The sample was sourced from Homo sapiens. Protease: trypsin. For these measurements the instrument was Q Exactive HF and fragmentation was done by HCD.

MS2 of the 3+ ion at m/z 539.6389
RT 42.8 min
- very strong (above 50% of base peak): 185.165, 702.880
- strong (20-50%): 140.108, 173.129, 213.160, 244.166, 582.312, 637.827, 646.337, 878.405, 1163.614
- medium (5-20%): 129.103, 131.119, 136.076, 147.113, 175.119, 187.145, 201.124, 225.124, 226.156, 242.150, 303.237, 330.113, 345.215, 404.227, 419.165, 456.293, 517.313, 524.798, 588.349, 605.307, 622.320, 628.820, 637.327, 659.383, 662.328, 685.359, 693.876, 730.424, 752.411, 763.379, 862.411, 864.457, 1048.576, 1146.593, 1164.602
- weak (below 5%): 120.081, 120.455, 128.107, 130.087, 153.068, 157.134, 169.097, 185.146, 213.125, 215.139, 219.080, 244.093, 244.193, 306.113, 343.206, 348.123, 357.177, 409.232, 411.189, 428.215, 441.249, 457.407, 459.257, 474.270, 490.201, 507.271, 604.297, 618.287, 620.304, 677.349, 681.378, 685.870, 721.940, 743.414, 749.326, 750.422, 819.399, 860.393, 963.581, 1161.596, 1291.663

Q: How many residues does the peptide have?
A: 13 residues long.

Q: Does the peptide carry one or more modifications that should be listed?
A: Yes. On the peptide: propionylation on K6.

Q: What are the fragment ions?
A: 129.103 = y1-H2O, 130.087 = y1-NH3, 136.076 = Y immonium, 147.113 = y1, 185.165 = a2, 213.160 = b2, 226.156 = y2-H2O, 242.150 = internal IQ, 244.093 = internal QD, 244.166 = y2, 345.215 = y3, 357.177 = internal IQD, 428.215 = internal QDK(prop), 441.249 = y4-H2O, 459.257 = y4, 524.798 = y8^2+, 582.312 = y9^2+, 622.320 = y5, 637.327 = y10-H2O^2+, 637.827 = y10-NH3^2+, 646.337 = y10^2+, 693.876 = y11-H2O^2+, 702.880 = y11^2+, 743.414 = y12-H2O^2+, 750.422 = y6, 752.411 = y12^2+, 864.457 = y7, 1048.576 = y8, 1146.593 = y9-NH3, 1163.614 = y9, 1291.663 = y10

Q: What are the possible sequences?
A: LVIQDK(prop)NKYNTPK, probability 90%

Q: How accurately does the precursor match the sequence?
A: m/z calculated: 539.6384. Resulting error: +0.9 ppm.